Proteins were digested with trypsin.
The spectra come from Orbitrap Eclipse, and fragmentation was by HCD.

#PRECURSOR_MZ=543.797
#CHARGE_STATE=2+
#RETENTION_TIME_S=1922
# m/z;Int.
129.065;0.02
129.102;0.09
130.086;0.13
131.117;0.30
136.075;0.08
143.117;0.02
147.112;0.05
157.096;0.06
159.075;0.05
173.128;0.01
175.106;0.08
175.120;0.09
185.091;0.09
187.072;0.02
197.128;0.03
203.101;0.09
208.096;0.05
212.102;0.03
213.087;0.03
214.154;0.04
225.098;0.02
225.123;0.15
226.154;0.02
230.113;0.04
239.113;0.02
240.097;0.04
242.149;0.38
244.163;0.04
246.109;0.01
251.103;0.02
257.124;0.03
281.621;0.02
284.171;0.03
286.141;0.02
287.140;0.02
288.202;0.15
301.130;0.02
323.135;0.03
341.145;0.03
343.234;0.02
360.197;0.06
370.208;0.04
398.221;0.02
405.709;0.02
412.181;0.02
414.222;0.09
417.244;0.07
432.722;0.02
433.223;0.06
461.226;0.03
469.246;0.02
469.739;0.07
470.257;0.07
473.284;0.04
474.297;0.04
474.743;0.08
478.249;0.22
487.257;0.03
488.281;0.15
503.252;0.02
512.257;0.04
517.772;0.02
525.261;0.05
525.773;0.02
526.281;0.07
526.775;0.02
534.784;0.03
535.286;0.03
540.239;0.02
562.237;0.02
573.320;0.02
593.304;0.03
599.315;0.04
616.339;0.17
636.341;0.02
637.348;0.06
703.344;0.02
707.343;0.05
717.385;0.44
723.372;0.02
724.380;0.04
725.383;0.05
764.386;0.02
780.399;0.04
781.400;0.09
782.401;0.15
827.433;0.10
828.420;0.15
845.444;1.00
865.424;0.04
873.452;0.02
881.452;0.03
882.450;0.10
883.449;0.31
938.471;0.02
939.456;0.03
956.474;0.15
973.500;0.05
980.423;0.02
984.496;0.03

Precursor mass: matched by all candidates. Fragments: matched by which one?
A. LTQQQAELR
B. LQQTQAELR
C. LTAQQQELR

B, that is, LQQTQAELR. The counts of b and y ions that match are 8 for A, 12 for B and 5 for C.

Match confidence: 0.99
Peak identities: 175.120 y1, 288.202 y2, 417.244 y3, 488.281 y4, 616.339 y5, 717.385 y6, 845.444 y7, 973.500 y8, 487.257 y8 2+, 242.149 b2, 370.208 b3, 599.315 b5, 827.433 y7-H2O, 828.420 y7-NH3, 414.222 y7-H2O 2+, 956.474 y8-NH3, 478.249 y8-H2O 2+, 225.123 b2-NH3, 214.154 a2, 535.286 precursor-NH3 2+, 212.102 int QT-H2O, 230.113 int QT, 257.124 int QQ
Likely also present: TTTGSYIANR (2+), giving 203.101 b2, 360.197 y3, 473.284 y4, 636.341 y5, 723.372 y6, 780.399 y7